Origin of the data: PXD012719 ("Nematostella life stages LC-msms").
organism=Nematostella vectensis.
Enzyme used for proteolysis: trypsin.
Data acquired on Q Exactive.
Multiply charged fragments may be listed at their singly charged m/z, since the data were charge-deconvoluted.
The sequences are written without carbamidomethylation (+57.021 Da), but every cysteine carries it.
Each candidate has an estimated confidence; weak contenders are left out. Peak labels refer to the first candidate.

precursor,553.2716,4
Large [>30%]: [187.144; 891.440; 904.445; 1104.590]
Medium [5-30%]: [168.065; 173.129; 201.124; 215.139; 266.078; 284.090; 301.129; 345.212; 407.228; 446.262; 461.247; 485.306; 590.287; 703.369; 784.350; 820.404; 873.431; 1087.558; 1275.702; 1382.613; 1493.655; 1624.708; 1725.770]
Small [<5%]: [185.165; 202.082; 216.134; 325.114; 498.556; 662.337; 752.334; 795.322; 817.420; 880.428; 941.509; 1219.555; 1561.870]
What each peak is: 407.228 y3 +PYK; 752.334 y6 +GCQ; 880.428 y7 +K; 1219.555 y10 +DSH; 1382.613 y11 +Y; 784.350 y13^2+ +GQ; 1624.708 y14 +G; 1725.770 y15 +T; 216.134 b2 +SK; 485.306 b5 +GLV; 1493.655 y12-NH3
Hits: {"SKGLVTGGQYDSHKGCQPYK": "90%"}
PTMs: only the fixed ones; Share of listed intensity explained: 15%; Bonds covered: 9 of 19; From protein: Peptidase C1A papain C-terminal domain-containing protein (NEMVEDRAFT_v1g191860, A7SNX0); Protein's organism: Nematostella vectensis; Order taken from the database: S1-K2, G3-V5, G8-Q9, D11-H13, G15-Q17, P18-K20